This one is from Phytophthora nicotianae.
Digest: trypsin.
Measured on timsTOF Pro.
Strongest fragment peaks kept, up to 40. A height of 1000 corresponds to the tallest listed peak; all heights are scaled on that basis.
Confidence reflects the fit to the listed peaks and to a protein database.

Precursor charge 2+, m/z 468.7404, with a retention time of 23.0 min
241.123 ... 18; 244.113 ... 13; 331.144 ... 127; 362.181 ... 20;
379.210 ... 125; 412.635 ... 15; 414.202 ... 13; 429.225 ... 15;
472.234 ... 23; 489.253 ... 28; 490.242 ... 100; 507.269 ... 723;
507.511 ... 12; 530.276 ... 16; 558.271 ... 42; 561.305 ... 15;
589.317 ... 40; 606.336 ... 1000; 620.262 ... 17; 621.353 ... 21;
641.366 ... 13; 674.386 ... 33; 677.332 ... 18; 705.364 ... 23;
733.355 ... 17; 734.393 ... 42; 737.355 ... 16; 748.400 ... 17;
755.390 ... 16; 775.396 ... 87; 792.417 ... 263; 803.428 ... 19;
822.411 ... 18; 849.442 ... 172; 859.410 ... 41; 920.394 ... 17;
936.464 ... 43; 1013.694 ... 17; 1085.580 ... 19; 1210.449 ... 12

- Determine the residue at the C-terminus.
  It is arginine (R).

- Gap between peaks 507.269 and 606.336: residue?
  The match is valine (V): gap 99.067, residue mass 99.068.

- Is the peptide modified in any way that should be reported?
  No modification to report.

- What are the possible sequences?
  SGWVQFGR
Est. probability: 0.99
Alternative assignments: nothing close

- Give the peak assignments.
  b3: 331.144
y3-17: 362.181
y3: 379.210
y4-17: 490.242
y4: 507.269
a5: 530.276
b5: 558.271
y5-17: 589.317
y5: 606.336
y6-17: 775.396
y6: 792.417
y7: 849.442

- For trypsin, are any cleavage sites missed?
  No site was missed.

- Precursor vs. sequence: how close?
  Theoretical m/z = 468.7380, thus error = +5.2 ppm.

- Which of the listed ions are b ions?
  b3 and b5.

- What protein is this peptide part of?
  1,3-beta-glucan synthase (L917_03499, W2LSR4), residues 308 to 315 (shared; other genes: 4).